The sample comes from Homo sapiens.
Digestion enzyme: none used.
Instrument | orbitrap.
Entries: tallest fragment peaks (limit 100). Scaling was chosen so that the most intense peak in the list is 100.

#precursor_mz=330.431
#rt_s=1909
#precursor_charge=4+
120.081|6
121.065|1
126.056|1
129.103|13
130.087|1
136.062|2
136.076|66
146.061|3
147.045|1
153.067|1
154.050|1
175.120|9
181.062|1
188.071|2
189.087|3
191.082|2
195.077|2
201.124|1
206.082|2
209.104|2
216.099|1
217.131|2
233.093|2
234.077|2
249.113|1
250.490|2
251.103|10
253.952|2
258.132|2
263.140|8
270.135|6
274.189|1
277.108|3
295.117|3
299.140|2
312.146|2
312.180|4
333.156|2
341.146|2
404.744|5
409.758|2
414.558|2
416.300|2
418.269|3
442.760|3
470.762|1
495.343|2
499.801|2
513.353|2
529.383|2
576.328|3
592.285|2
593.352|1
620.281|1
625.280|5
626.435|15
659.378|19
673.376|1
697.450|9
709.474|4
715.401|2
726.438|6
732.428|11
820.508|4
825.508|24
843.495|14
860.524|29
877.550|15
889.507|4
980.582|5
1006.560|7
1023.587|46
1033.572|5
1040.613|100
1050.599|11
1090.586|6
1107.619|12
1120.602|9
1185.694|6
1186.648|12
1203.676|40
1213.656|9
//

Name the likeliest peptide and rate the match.
DYYKRYRVR
Posterior probability: 0.99

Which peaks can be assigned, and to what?
mz,ion
136.08,imm(Y)
175.12,y1
250.49,y5+++
251.10,a2
274.19,y2
576.33,y4-NH3
593.35,y4
732.43,y5-NH3
860.52,y6-NH3
877.55,y6
1023.59,y7-NH3
1040.61,y7
1186.65,y8-NH3
1203.68,y8

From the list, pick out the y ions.
y1, y2, y4, y5, y6, y7 and y8.